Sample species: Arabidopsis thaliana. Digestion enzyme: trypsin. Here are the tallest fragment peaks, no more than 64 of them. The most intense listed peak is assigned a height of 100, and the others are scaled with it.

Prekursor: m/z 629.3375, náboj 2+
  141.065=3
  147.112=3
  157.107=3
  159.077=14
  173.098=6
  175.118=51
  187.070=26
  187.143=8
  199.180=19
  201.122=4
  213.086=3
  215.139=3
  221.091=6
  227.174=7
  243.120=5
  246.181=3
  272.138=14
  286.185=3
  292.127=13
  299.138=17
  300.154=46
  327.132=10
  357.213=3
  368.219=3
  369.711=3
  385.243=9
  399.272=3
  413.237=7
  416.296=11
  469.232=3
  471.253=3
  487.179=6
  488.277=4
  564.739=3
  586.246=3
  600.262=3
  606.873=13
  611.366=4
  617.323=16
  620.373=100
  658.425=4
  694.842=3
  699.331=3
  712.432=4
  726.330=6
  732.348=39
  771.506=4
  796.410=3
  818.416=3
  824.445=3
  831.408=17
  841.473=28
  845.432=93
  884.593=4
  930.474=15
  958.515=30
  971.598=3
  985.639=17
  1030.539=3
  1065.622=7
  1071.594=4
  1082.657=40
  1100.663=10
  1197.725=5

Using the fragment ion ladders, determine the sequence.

The precursor ion (m/z 629.3375, charge 2+) has a neutral mass of 1256.660 Da.

Here is the y series, read from the C-terminus and starting from water plus a proton (19.018):
y1 147.112: +128.094 = K
y2 246.181: +99.069 = V
y4 488.277: +242.096 = tentatively N + Q, order unknown
y5 617.323: +129.046 = E
y6 732.348: +115.025 = D
y7 845.432: +113.084 = L/I
y8 958.515: +113.083 = L/I
y9 1071.594: +113.079 = L/I
The last y ion falls 186.07 short of MH+, which corresponds to tentatively W, or A + D, or E + G, order unknown

b-ion ladder, read starting at the N-terminus, from a single proton (1.007):
b 187.070: +186.063 = tentatively W, or A + D, or E + G, order unknown
b 300.154: +113.084 = L/I
b 413.237: +113.083 = L/I

From these steps alone: (186.063 Da)LLLDE(242.096 Da)VK. L = Leu or Ile.

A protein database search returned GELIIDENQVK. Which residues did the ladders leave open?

GE accounts for the 186.063 gap (calc. 186.064).
NQ accounts for the 242.096 gap (calc. 242.102).
Total: 1256.661 Da calculated, 1256.660 Da from the precursor.

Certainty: 0.99
Peak labels: 147.112 [y1], 159.077 [a2], 187.070 [b2], 246.181 [y2], 300.154 [b3], 357.213 [y3-17], 385.243 [a4], 413.237 [b4], 471.253 [y4-17], 487.179 [int DENQ], 488.277 [y4], 617.323 [y5], 732.348 [y6], 845.432 [y7], 958.515 [y8], 1071.594 [y9]